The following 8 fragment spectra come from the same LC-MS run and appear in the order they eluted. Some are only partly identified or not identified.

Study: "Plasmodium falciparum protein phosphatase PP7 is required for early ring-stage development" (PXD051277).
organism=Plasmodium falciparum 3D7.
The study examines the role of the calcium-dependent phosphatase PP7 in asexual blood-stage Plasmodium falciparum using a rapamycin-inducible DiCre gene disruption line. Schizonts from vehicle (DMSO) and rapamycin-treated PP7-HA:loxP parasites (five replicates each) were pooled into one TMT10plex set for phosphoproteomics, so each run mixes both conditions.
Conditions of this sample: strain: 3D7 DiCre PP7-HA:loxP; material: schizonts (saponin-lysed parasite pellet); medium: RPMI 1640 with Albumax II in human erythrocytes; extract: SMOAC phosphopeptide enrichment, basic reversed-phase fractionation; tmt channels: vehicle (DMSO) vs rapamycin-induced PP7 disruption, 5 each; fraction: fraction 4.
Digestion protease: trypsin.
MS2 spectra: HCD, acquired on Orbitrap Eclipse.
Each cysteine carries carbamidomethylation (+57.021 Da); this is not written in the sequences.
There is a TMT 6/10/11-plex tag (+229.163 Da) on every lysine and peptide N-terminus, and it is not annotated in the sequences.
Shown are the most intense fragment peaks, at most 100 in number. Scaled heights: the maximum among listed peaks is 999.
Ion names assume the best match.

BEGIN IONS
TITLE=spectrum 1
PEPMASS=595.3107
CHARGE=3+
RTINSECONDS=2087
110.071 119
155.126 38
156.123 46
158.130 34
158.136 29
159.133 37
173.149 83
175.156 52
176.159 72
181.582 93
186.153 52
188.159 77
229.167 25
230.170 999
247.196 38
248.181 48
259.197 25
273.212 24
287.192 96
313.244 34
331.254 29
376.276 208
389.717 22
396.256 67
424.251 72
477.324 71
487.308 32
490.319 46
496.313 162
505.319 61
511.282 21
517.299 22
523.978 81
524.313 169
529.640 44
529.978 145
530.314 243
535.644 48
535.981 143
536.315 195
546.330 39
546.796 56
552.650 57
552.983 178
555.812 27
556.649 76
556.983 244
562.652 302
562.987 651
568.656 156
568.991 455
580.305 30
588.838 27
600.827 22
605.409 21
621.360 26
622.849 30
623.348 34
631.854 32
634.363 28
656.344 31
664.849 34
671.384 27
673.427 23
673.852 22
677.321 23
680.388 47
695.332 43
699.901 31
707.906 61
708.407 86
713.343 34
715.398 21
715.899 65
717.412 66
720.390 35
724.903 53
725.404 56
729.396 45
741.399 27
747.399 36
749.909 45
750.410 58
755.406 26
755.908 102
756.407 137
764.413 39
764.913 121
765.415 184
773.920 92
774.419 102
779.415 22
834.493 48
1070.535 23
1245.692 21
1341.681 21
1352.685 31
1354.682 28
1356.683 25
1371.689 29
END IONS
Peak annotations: 376.276 is y1 +K, 505.319 is y2 +E, 634.363 is y3 +E, 496.313 is y4²⁺ +K, 287.192 is b1 +G, 424.251 is b2 +H, 511.282 is b3 +S, 487.308 is y2-H2O, 631.854 is y7-H3PO4²⁺, 580.305 is b4-H3PO4, 695.332 is b5-H3PO4, 259.197 is a1, 396.256 is a2, 562.652 is precursor-H3PO4³⁺, 110.071 is immonium H, 230.170 is intact tag
Proposed peptide: GHSS[Phospho]DKEEK (0.90) / GHS[Phospho]SDKEEK (0.05)
The doubt is over which residue is modified.
Formula: C64[13C]12H126N16[15N]3O27P
Mass error: -1.1 ppm
Order taken from the database: S4-D5

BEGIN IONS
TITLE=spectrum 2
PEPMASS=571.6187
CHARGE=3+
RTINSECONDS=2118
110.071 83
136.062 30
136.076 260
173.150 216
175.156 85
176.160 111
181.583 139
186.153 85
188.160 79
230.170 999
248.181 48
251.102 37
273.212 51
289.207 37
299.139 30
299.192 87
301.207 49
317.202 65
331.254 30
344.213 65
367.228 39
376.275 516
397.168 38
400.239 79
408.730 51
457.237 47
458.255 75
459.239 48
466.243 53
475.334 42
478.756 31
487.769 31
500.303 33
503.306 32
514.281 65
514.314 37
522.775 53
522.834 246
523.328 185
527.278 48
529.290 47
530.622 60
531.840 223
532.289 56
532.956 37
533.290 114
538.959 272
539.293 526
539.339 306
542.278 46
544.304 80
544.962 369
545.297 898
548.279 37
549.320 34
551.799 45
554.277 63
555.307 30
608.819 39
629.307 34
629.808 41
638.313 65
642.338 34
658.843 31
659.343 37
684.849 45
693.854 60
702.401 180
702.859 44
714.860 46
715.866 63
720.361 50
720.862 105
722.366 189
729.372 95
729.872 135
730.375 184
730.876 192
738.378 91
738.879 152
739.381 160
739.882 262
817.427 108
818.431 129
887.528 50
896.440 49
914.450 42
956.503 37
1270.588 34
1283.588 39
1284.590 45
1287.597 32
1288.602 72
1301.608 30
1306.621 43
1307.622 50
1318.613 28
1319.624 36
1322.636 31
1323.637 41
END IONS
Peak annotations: 376.275 is y1 +K, 539.339 is y2 +Y, 702.401 is y3 +Y, 817.427 is y4 +D, 658.843 is y8²⁺, 397.168 is b1 +S[Phospho], 956.503 is y5-NH3, 478.756 is y5-NH3²⁺, 400.239 is b2-H3PO4, 514.281 is b3-H3PO4, 642.338 is b4-H3PO4, 457.237 is b6-H3PO4²⁺, 538.959 is precursor-H3PO4³⁺, 136.076 is immonium Y, 230.170 is intact tag, 539.293 is precursor-H3PO4³⁺ M+1, 659.343 is y8²⁺ M+1
Proposed peptide: S[Phospho]TNQRDYYK (0.70) / ST[Phospho]NQRDYYK (0.25)
The doubt is over which residue is modified.

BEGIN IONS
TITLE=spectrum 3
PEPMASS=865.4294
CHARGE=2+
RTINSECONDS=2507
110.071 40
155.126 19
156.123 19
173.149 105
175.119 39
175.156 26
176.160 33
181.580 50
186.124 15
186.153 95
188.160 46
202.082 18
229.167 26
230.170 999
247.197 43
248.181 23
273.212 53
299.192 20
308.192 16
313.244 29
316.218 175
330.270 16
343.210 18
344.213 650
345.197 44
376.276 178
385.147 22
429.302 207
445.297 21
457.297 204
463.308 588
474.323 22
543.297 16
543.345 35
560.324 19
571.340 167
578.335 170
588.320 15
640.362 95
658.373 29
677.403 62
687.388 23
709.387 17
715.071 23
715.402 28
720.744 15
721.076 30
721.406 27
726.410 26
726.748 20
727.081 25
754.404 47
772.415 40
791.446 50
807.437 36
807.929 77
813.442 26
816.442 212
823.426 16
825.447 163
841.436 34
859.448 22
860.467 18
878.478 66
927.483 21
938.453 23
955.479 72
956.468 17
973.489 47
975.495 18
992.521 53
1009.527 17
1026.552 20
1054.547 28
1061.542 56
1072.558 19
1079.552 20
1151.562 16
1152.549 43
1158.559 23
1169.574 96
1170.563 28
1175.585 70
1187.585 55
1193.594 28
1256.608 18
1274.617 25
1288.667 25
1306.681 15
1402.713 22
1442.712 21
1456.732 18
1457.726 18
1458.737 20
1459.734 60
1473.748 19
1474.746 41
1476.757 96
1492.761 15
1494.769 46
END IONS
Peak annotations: 376.276 is y1 +K, 463.308 is y2 +S, 578.335 is y3 +D, 677.403 is y4 +V, 791.446 is y5 +N, 878.478 is y6 +S, 992.521 is y7 +N, 344.213 is b1 +N, 457.297 is b2 +I, 571.340 is b3 +N, 445.297 is y2-H2O, 560.324 is y3-H2O, 860.467 is y6-H2O, 975.495 is y7-NH3, 1061.542 is y8-H3PO4, 1175.585 is y9-H3PO4, 1288.667 is y10-H3PO4, 640.362 is b4-H3PO4, 754.404 is b5-H3PO4, 841.436 is b6-H3PO4, 955.479 is b7-H3PO4, 1054.547 is b8-H3PO4, 1169.574 is b9-H3PO4, 1256.608 is b10-H3PO4, 316.218 is a1, 429.302 is a2, 543.345 is a3, 816.442 is precursor-H3PO4²⁺, 202.082 is internal-NS, 230.170 is intact tag
Proposed peptide: NINS[Phospho]NSNVDSK (0.90) / NINSNS[Phospho]NVDSK (0.05)
The doubt is over which residue is modified.
Formula: C62[13C]8H119N18[15N]2O28P
Mass error: -0.4 ppm
Order taken from the database: none

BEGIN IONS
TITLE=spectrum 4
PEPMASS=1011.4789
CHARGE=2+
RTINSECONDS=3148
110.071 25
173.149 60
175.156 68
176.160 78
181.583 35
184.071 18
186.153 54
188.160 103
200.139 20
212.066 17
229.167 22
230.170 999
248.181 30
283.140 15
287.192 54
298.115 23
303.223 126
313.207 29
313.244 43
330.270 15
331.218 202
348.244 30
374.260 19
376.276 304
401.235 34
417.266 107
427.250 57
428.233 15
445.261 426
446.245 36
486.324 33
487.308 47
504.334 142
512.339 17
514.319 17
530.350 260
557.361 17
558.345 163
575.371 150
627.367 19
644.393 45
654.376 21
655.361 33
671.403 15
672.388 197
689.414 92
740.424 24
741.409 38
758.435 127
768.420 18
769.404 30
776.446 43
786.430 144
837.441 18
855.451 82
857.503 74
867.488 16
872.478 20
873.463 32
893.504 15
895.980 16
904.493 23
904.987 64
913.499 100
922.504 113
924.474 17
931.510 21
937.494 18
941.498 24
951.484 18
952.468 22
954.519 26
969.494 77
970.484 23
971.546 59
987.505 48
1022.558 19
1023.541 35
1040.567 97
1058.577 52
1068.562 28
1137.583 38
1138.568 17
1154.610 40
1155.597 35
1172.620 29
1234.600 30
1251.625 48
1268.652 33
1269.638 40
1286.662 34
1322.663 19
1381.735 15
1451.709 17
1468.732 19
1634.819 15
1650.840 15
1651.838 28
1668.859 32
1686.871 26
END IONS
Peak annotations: 376.276 is y1 +K, 504.334 is y2 +Q, 575.371 is y3 +A, 689.414 is y4 +N, 331.218 is b1 +T, 445.261 is b2 +N, 558.345 is b3 +I, 672.388 is b4 +N, 786.430 is b5 +N, 486.324 is y2-H2O, 487.308 is y2-NH3, 557.361 is y3-H2O, 671.403 is y4-H2O, 758.435 is y5-H3PO4, 857.503 is y6-H3PO4, 971.546 is y7-H3PO4, 427.250 is b2-H2O, 428.233 is b2-NH3, 654.376 is b4-H2O, 655.361 is b4-NH3, 768.420 is b5-H2O, 769.404 is b5-NH3, 855.451 is b6-H3PO4, 969.494 is b7-H3PO4, 1068.562 is b8-H3PO4, 303.223 is a1, 417.266 is a2, 530.350 is a3, 644.393 is a4, 230.170 is intact tag
Proposed peptide: TNINNS[Phospho]NVS[Phospho]NAQK (0.99)
Formula: C71[13C]8H136N22[15N]2O33P2
Mass error: +2.3 ppm
Order taken from the database: S6-S9

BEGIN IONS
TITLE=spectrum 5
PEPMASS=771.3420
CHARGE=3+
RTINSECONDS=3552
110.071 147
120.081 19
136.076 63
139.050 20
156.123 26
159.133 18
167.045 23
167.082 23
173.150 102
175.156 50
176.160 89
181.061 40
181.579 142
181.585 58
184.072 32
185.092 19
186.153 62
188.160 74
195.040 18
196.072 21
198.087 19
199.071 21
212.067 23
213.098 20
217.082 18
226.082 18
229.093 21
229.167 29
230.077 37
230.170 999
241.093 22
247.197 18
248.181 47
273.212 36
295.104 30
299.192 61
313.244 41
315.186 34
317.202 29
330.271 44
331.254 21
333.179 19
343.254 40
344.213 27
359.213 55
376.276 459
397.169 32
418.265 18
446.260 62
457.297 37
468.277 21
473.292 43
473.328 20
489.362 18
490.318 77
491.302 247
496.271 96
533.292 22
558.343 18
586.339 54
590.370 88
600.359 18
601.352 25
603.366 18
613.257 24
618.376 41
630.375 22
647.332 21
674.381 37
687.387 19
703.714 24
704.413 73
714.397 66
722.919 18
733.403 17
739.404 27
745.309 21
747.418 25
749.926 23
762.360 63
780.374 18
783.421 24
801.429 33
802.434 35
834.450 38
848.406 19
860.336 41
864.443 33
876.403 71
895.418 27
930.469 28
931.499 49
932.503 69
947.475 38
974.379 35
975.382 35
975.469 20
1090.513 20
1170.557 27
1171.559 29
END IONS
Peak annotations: 376.276 is y1 +K, 491.302 is y2 +D, 590.370 is y3 +V, 704.413 is y4 +N, 864.443 is y5 +C, 397.169 is b1 +S[Phospho], 745.309 is b4 +FSN, 860.336 is b5 +D, 974.379 is b6 +N, 473.292 is y2-H2O, 687.387 is y4-NH3, 947.475 is y6-CH4SO, 446.260 is b2-H3PO4, 533.292 is b3-H3PO4, 613.257 is b3-H2O, 647.332 is b4-H3PO4, 762.360 is b5-H3PO4, 876.403 is b6-H3PO4, 975.469 is b7-H3PO4, 120.081 is immonium F, 230.170 is intact tag, 975.382 is b6 M+1
Proposed peptide: S[Phospho]FSNDNVNNM[Oxidation]CNVDK (0.80) / SFS[Phospho]NDNVNNM[Oxidation]CNVDK (0.20)
The doubt is over which residue is modified.

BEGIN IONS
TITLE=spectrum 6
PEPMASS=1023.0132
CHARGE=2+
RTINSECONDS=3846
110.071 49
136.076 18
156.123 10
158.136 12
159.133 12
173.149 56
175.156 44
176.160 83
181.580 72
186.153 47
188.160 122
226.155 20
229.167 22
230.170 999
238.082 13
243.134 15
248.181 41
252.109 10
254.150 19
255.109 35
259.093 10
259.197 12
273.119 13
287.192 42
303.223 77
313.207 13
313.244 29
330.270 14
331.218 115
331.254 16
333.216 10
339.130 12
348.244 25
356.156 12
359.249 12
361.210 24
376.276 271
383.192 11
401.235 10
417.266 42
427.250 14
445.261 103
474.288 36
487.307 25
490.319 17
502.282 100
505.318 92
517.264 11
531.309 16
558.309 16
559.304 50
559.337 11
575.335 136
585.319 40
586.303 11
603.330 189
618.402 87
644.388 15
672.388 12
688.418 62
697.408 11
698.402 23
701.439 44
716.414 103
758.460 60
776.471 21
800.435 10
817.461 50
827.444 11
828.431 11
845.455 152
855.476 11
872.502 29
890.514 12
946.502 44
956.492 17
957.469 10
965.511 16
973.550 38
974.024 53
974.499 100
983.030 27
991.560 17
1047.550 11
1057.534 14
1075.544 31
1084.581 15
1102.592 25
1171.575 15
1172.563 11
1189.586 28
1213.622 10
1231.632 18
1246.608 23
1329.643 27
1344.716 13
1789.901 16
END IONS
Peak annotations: 376.276 is y1 +K, 505.318 is y2 +E, 618.402 is y3 +L, 331.218 is b1 +T, 445.261 is b2 +N, 502.282 is b3 +G, 603.330 is b4 +T, 716.414 is b5 +L, 845.455 is b6 +E, 974.499 is b7 +E, 1075.544 is b8 +T, 1189.586 is b9 +N, 1246.608 is b10 +G, 359.249 is y1-NH3, 487.307 is y2-H2O, 701.439 is y4-H3PO4, 758.460 is y5-H3PO4, 872.502 is y6-H3PO4, 973.550 is y7-H3PO4, 1102.592 is y8-H3PO4, 1231.632 is y9-H3PO4, 1344.716 is y10-H3PO4, 427.250 is b2-H2O, 585.319 is b4-H2O, 586.303 is b4-NH3, 698.402 is b5-H2O, 827.444 is b6-H2O, 828.431 is b6-NH3, 956.492 is b7-H2O, 957.469 is b7-NH3, 1057.534 is b8-H2O, 1171.575 is b9-H2O, 1172.563 is b9-NH3, 1329.643 is b11-H3PO4, 303.223 is a1, 417.266 is a2, 474.288 is a3, 575.335 is a4, 688.418 is a5, 817.461 is a6, 946.502 is a7, 1047.550 is a8, 974.024 is precursor-H3PO4²⁺, 243.134 is internal-LE, 255.109 is internal-NGT-H2O, 259.093 is internal-EE, 273.119 is internal-NGT, 230.170 is intact tag
Proposed peptide: TNGTLEETNGT[Phospho]LEK (0.99)
Formula: C77[13C]8H144N19[15N]2O34P
Mass error: -0.6 ppm
Order taken from the database: none

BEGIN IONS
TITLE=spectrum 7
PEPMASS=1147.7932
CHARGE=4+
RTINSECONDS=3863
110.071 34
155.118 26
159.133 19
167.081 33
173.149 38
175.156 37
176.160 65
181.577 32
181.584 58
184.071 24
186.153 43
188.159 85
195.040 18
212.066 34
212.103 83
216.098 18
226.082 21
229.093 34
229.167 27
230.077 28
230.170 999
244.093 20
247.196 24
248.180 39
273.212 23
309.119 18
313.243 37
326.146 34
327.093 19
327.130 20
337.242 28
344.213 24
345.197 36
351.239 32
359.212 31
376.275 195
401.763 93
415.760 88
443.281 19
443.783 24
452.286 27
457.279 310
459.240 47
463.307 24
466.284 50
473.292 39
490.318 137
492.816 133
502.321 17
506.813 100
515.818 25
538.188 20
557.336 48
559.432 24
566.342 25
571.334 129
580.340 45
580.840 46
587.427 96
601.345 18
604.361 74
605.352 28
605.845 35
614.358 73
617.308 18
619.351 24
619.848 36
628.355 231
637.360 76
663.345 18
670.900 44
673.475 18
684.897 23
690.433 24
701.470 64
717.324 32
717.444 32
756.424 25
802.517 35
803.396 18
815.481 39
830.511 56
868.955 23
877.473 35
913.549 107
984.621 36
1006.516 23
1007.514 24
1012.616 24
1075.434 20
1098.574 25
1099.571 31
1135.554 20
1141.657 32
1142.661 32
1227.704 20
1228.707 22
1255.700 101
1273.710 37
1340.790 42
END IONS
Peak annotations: 376.275 is y1 +K, 490.318 is y2 +N, 604.361 is y3 +N, 717.444 is y4 +L, 877.473 is y5 +C, 1006.516 is y6 +E, 1135.554 is y7 +E, 587.427 is b1 +K, 701.470 is b2 +N, 351.239 is b2²⁺, 830.511 is b3 +E, 415.760 is b3²⁺, 473.292 is y2-NH3, 913.549 is b4-H3PO4, 457.279 is b4-H3PO4²⁺, 1012.616 is b5-H3PO4, 506.813 is b5-H3PO4²⁺, 1141.657 is b6-H3PO4, 571.334 is b6-H3PO4²⁺, 1255.700 is b7-H3PO4, 628.355 is b7-H3PO4²⁺, 684.897 is b8-H3PO4²⁺, 559.432 is a1, 673.475 is a2, 802.517 is a3, 326.146 is internal-PNN, 601.345 is internal-NKE, 230.170 is intact tag, 1007.514 is y6 M+1, 1142.661 is b6-H3PO4 M+1
Proposed peptide: KNET[Phospho]VENIPNNNDNNNDSSSNNKEEECLNNK (0.95)
Formula: C171[13C]16H304N51[15N]4O74PS
Mass error: -3.4 ppm
Order taken from the database: T4-E24

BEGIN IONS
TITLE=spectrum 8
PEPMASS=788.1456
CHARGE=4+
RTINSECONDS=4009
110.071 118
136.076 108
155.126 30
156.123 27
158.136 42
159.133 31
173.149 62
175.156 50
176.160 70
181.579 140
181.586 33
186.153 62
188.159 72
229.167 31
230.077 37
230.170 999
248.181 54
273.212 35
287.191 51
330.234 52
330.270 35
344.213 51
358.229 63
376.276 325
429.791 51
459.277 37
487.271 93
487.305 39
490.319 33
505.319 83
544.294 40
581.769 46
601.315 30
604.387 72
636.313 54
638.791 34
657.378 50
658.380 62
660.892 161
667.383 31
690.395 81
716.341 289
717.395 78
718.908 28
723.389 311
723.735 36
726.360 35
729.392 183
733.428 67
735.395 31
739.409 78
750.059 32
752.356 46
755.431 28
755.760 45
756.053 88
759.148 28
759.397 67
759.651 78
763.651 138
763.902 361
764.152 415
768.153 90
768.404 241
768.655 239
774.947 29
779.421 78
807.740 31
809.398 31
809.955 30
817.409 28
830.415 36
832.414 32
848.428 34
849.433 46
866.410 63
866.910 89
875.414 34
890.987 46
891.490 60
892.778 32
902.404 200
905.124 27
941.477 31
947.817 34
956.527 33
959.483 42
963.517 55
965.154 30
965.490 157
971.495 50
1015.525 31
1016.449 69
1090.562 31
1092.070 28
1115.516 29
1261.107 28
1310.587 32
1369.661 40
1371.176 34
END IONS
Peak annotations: 376.276 is y1 +K, 505.319 is y2 +E, 604.387 is y3 +V, 733.428 is y4 +E, 963.517 is y6 +TE, 660.892 is y7²⁺ +K, 774.947 is y9²⁺ +ID, 750.059 is y14³⁺, 287.191 is b1 +G, 358.229 is b2 +A, 487.271 is b3 +E, 544.294 is b4 +G, 601.315 is b5 +G, 716.341 is b6 +D, 902.404 is b8 +AD, 1016.449 is b9 +N, 1115.516 is b10 +V, 636.313 is b11²⁺ +R, 487.305 is y2-H2O, 849.433 is y10-H2O²⁺, 890.987 is y11-H3PO4²⁺, 752.356 is b13-H3PO4²⁺, 866.410 is b15-H3PO4²⁺, 330.234 is a2, 459.277 is a3, 763.651 is precursor-H3PO4⁴⁺, 230.077 is internal-GGD, 717.395 is internal-KTEE, 136.076 is immonium Y, 230.170 is intact tag, 763.902 is precursor-H3PO4⁴⁺ M+1, 764.152 is precursor-H3PO4⁴⁺ M+2, 866.910 is b15-H3PO4²⁺ M+1, 891.490 is y11-H3PO4²⁺ M+1
Proposed peptide: GAEGGDADNVRYS[Phospho]IDKTEEVEK (0.99)
Formula: C122[13C]12H217N31[15N]3O50P
Mass error: -0.0 ppm
Order taken from the database: A7-D8, Y12-S13, I14-D15, T17-E18